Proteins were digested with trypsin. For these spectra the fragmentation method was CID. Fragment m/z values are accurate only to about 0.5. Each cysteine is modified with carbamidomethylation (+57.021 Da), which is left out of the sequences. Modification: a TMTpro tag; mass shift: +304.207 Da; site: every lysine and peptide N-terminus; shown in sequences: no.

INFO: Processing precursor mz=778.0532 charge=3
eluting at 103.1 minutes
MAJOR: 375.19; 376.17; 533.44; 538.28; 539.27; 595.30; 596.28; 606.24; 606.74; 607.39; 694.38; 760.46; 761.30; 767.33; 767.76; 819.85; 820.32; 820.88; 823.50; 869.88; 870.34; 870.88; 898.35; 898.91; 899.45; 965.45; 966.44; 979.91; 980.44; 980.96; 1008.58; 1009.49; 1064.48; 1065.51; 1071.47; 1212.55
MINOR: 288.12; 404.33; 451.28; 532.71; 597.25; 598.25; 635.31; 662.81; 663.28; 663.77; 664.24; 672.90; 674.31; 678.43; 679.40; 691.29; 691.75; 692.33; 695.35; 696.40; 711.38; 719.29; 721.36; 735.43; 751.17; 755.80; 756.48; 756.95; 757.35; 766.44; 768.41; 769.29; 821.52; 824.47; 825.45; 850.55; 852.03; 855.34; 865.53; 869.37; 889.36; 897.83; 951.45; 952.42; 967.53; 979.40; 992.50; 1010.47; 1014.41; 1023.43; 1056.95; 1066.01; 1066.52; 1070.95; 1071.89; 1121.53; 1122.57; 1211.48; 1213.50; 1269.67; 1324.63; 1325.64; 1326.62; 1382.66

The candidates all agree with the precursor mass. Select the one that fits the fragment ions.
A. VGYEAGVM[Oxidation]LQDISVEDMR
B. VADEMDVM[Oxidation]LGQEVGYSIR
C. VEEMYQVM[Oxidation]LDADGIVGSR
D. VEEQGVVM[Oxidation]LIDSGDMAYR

Option: B; peptide: VADEMDVM[Oxidation]LGQEVGYSIR. b and y ions matched: 4 for A, 17 for B, 4 for C and 3 for D.

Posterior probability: 0.99
Peak annotations:
288.12: y2
375.19: y3
376.17: y3 iso1
404.33: b1
538.28: y4
539.27: y4 iso1
595.30: y5
635.31: y11^2
662.81: b9^2
691.29: b10^2
694.38: y6
695.35: y6 iso1
719.29: b4
755.80: b11^2
820.32: b12^2
823.50: y7
824.47: y7 iso1
850.55: b5
869.88: b13^2
898.35: b14^2
951.45: y8
965.45: b6
979.91: b15^2
1008.58: y9
1023.43: b16^2
1064.48: b7
1121.53: y10
1211.48: b8
1324.63: b9